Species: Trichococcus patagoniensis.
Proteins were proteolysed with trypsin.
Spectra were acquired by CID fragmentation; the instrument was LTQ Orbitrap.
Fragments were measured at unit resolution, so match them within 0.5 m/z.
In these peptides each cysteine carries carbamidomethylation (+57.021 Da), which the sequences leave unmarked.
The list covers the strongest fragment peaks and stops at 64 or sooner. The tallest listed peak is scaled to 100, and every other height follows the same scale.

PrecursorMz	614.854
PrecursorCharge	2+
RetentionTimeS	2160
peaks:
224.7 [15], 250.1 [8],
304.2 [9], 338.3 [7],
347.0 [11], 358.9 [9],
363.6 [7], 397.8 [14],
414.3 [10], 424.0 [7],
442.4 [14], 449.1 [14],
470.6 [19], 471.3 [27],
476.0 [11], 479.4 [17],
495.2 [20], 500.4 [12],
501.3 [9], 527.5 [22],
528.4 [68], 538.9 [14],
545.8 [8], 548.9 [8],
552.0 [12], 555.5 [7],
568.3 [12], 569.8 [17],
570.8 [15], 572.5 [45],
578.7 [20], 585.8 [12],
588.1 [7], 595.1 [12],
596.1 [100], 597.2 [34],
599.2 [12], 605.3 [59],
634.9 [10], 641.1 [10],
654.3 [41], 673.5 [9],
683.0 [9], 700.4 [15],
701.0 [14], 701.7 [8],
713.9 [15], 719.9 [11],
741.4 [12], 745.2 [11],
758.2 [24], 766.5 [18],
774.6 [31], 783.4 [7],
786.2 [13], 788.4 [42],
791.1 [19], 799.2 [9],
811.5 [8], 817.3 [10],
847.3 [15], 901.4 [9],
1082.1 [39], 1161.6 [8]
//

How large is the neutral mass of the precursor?
M = (m/z − 1.00728) × 2 = 1227.693 Da.

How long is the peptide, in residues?
Residues: 11.

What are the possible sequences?
IDVLM(ox)LGPQVK
Estimated confidence: very high, 99%

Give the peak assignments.
471.3	y(4)
528.4	y(5) +G
788.4	y(7) +M(ox)L
901.4	y(8) +L
588.1	b(5)
758.2	b(7) +LG

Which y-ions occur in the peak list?
y4, y5, y7 and y8.

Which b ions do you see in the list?
b5 and b7.